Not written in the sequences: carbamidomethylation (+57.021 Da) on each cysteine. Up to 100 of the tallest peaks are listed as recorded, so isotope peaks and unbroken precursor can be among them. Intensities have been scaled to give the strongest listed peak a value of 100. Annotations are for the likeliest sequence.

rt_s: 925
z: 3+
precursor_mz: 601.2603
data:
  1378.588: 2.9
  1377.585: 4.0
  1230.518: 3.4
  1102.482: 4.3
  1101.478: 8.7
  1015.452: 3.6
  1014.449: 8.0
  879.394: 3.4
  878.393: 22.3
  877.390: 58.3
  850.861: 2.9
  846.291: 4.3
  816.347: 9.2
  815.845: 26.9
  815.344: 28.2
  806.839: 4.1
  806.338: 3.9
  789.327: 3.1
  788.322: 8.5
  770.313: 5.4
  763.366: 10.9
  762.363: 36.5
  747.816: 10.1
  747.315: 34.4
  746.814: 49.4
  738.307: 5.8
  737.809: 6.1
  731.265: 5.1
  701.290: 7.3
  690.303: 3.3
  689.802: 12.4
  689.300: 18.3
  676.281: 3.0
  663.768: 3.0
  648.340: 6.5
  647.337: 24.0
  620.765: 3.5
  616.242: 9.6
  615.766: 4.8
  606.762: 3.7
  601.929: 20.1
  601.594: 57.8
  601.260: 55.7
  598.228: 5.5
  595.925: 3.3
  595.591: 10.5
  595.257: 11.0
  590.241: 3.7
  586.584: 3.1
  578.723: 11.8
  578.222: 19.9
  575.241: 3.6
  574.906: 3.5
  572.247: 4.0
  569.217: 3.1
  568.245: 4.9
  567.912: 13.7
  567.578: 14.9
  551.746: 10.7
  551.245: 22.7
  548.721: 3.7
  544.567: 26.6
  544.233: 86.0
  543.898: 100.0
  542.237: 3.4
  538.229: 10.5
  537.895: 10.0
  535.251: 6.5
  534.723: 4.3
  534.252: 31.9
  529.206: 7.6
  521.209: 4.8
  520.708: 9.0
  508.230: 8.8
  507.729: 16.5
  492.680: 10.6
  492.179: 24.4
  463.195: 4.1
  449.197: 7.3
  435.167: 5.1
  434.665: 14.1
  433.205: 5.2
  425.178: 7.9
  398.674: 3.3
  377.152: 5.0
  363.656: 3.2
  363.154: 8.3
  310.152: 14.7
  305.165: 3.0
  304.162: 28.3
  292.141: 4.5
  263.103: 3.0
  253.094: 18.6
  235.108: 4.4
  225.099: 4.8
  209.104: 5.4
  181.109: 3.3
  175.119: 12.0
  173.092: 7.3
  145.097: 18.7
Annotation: 175.119 y1 +R | 304.162 y2 +E | 433.205 y3 +E | 534.252 y4 +T | 647.337 y5 +I | 762.363 y6 +D | 877.390 y7 +D | 1014.449 y8 +H | 507.729 y8^2+ | 1101.478 y9 +S | 551.245 y9^2+ | 1230.518 y10 +E | 615.766 y10^2+ | 1377.585 y11 +F | 689.300 y11^2+ | 746.814 y12^2+ +D | 815.344 y13^2+ +H | 543.898 y13^3+ | 850.861 y14^2+ +A | 567.578 y14^3+ | 173.092 b2 +TA | 310.152 b3 +H | 425.178 b4 +D | 572.247 b5 +F | 701.290 b6 +E | 788.322 b7 +S | 463.195 b8^2+ +H | 520.708 b9^2+ +D | 578.222 b10^2+ +D | 542.237 y9-H2O^2+ | 606.762 y10-H2O^2+ | 737.809 y12-H2O^2+ | 806.338 y13-H2O^2+ | 292.141 b3-H2O | 770.313 b7-H2O | 569.217 b10-H2O^2+ | 676.281 b12-H2O^2+ | 145.097 a2 | 595.257 precursor-H2O^3+ | 601.260 precursor^3+ | 181.109 int(AH-CO) | 209.104 int(AH) | 225.099 int(SH) | 235.108 int(DF-CO) | 253.094 int(HD) | 263.103 int(DF) | 529.206 int(HDFE) | 305.165 y2 isotope | 508.230 y8^2+ isotope | 521.209 b9^2+ isotope | 535.251 y4 isotope | 544.233 y13^3+ isotope | 544.567 y13^3+ 2nd isotope | 551.746 y9^2+ isotope | 567.912 y14^3+ isotope | 568.245 y14^3+ 2nd isotope | 578.723 b10^2+ isotope | 595.591 precursor-H2O^3+ isotope | 595.925 precursor-H2O^3+ 2nd isotope | 601.594 precursor^3+ isotope | 601.929 precursor^3+ 2nd isotope | 648.340 y5 isotope | 689.802 y11^2+ isotope | 690.303 y11^2+ 2nd isotope | 738.307 y12-H2O^2+ isotope | 747.315 y12^2+ isotope | 747.816 y12^2+ 2nd isotope | 763.366 y6 isotope | 789.327 b7 isotope | 806.839 y13-H2O^2+ isotope | 815.845 y13^2+ isotope | 816.347 y13^2+ 2nd isotope | 878.393 y7 isotope | 879.394 y7 2nd isotope | 1015.452 y8 isotope | 1102.482 y9 isotope | 1378.588 y11 isotope
Ranking: {"TAHDFESHDDITEER": 0.99}
Modifications: none
Mass error: +2.2 ppm
Bonds covered: 14 of 14
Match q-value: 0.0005

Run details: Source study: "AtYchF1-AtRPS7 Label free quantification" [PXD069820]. The sample derives from Arabidopsis thaliana. Recorded for this sample: material: whole seedlings; time: 11 days old. Enzymatic digestion was performed using trypsin. How were the spectra acquired? On Orbitrap Fusion Lumos, using HCD.